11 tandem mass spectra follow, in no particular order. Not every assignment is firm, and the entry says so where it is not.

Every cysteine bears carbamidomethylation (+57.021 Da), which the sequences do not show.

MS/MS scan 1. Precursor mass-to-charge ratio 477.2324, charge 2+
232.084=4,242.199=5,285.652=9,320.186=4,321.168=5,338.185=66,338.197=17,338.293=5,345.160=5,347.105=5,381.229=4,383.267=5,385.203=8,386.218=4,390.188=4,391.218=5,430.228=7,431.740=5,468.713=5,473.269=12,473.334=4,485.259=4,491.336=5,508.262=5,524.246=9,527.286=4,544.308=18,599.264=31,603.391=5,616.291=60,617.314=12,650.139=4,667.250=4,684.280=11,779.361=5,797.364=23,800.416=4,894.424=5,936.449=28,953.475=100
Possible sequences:
1. RICADYR, 90%
Chemical formula: C39H64N14O12S | Theoretical neutral mass: 952.4549 Da | Explained intensity: 64% | Cleavages seen: 5 of 6
What each peak is: 953.475 = parent; 338.185 = y2; 616.291 = b5; 599.264 = b5-NH3; 797.364 = y6; 684.280 = y5; 524.246 = y4; 430.228 = b3; 345.160 = int(ICA); 779.361 = b6; 242.199 = a2; 347.105 = int(CAD); 667.250 = y5-NH3; 390.188 = b6^2+

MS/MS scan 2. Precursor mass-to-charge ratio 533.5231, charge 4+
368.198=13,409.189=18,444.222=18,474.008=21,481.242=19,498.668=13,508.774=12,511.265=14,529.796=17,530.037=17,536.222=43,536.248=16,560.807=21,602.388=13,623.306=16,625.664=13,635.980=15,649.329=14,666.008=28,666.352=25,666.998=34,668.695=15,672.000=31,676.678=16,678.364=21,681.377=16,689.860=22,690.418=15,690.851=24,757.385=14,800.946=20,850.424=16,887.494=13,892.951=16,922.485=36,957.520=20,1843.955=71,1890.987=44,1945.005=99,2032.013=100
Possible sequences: no confident match

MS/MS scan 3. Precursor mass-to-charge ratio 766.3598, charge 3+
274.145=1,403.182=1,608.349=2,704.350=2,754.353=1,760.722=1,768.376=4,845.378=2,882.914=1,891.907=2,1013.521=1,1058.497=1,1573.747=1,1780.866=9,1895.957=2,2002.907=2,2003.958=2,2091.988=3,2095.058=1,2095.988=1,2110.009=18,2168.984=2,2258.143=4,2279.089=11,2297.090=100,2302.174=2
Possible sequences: no reliable match

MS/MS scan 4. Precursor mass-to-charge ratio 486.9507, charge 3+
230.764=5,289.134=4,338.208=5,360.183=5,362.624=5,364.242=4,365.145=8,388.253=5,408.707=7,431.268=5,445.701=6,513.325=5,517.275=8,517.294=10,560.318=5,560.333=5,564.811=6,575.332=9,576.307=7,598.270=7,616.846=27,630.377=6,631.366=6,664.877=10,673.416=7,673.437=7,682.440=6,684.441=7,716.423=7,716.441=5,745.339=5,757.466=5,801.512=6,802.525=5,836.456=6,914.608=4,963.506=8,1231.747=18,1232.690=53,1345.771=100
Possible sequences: no confident match

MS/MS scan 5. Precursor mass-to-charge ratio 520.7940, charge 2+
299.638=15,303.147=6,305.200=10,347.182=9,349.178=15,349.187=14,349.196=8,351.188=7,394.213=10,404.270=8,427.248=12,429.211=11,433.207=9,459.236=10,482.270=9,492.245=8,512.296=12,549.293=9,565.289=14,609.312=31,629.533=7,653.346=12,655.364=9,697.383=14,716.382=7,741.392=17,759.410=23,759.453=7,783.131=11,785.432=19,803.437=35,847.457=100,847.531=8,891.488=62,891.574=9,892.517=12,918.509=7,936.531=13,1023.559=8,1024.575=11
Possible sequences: no peptide assigned

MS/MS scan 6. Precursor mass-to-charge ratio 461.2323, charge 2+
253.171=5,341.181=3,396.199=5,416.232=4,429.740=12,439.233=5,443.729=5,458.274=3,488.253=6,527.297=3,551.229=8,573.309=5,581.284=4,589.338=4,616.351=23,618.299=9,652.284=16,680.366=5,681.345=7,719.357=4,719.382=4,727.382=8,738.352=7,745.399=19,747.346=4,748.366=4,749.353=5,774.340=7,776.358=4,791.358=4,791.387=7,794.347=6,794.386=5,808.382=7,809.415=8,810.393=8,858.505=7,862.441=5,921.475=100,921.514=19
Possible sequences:
1. LRTSCER, 90%
Chemical formula: C35H64N14O13S | Theoretical neutral mass: 920.4498 Da | Explained intensity: 16% | Cleavages seen: 6 of 6
What each peak is: 652.284 = y5; 618.299 = b5; 551.229 = y4; 808.382 = y6; 253.171 = b2-NH3; 791.358 = y6-NH3; 719.357 = a6; 747.346 = b6; 458.274 = b4

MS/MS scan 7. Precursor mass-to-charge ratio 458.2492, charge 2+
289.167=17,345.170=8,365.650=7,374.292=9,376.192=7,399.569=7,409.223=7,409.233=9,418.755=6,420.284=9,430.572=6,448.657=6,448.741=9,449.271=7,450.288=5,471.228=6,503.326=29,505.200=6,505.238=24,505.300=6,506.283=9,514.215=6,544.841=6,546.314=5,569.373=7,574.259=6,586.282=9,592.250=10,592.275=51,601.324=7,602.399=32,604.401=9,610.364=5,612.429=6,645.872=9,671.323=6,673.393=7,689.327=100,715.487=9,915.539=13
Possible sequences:
1. IIPSTDNR, 80%
What each peak is: 689.327 = y6; 592.275 = y5; 505.238 = y4; 289.167 = y2; 345.170 = y6^2+; 671.323 = y6-H2O; 574.259 = y5-H2O

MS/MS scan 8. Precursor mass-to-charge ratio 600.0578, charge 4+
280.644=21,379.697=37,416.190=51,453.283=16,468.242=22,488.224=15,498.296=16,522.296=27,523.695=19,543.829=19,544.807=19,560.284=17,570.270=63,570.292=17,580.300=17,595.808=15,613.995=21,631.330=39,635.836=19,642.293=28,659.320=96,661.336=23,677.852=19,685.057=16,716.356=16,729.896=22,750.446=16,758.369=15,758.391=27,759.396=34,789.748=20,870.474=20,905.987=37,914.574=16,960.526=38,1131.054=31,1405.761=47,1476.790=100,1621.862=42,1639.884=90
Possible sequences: no confident match

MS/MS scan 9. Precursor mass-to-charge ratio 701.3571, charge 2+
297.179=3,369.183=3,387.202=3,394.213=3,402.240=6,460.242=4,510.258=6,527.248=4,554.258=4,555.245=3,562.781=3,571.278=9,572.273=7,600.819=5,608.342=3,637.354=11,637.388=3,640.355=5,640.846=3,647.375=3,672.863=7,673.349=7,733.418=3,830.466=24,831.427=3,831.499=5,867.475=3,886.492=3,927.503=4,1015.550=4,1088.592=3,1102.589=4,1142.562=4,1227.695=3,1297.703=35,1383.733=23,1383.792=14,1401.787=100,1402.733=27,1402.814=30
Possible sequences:
1. EGLSANPSEKEIK, 85%
Chemical formula: C59H100N16O23 | Theoretical neutral mass: 1400.7147 Da | Explained intensity: 17% | Cleavages seen: 6 of 12
What each peak is: 830.466 = y7; 572.273 = b6; 1102.589 = y10; 927.503 = y8-NH3; 1142.562 = b11; 554.258 = b6-H2O; 1015.550 = y9; 369.183 = b4-H2O; 555.245 = b6-NH3; 733.418 = y6; 562.781 = b11-H2O^2+; 608.342 = y11^2+

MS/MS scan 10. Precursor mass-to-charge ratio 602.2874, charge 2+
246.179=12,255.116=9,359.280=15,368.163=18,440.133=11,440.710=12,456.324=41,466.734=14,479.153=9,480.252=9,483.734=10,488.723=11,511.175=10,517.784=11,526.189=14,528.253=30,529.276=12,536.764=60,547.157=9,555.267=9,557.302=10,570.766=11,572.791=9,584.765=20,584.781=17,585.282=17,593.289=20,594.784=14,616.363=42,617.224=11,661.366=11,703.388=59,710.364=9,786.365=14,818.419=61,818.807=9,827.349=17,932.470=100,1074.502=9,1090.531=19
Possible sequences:
1. (ac)-AGTNDSCPLVK, 98%
Chemical formula: C49H82N14O19S | Theoretical neutral mass: 1202.5601 Da | Explained intensity: 36% | Cleavages seen: 5 of 10
What each peak is: 818.419 = y7; 536.764 = y10-H2O^2+; 703.388 = y6; 456.324 = y4; 593.289 = parent-H2O^2+; 1090.531 = y10; 368.163 = b4-H2O; 466.734 = y8^2+

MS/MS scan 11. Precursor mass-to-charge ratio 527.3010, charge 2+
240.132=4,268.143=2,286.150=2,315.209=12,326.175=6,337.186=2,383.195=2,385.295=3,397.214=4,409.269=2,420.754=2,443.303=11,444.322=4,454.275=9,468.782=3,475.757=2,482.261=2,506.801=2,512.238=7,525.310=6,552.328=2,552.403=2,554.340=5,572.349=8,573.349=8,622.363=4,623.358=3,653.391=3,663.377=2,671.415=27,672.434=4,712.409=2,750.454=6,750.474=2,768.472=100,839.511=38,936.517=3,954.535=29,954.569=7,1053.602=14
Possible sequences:
1. VDAPVEKPAK, 75%
2. VDAPVEKAPK, 15%
The fragments do not clearly separate these candidates.
What each peak is, assuming the first: 768.472 = y7; 839.511 = y8; 954.535 = y9; 671.415 = y6; 1053.602 = parent; 315.209 = y3; 443.303 = y4; 572.349 = y5; 326.175 = int(PVE); 750.454 = y7-H2O; 554.340 = y5-H2O; 622.363 = int(PVEKPA); 397.214 = int(APVE); 936.517 = y9-H2O; 482.261 = b5; 383.195 = b4

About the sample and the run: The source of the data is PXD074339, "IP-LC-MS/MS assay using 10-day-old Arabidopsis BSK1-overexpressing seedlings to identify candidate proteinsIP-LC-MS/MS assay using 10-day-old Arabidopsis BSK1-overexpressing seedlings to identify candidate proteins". The sample is from Arabidopsis thaliana. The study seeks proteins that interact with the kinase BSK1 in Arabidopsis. Seedling proteins extracted in sucrose/Tris buffer, anti-GFP magnetic bead immunoprecipitation, DTT reduction, iodoacetamide alkylation, trypsin digestion; Easy-nLC 1200 coupled to timsTOF Pro LC-MS/MS. The sample: material: seedlings; time: 10 days; extract: anti-GFP immunoprecipitation. Protein cleavage by trypsin. Instrument = timsTOF Pro; fragmentation = CID.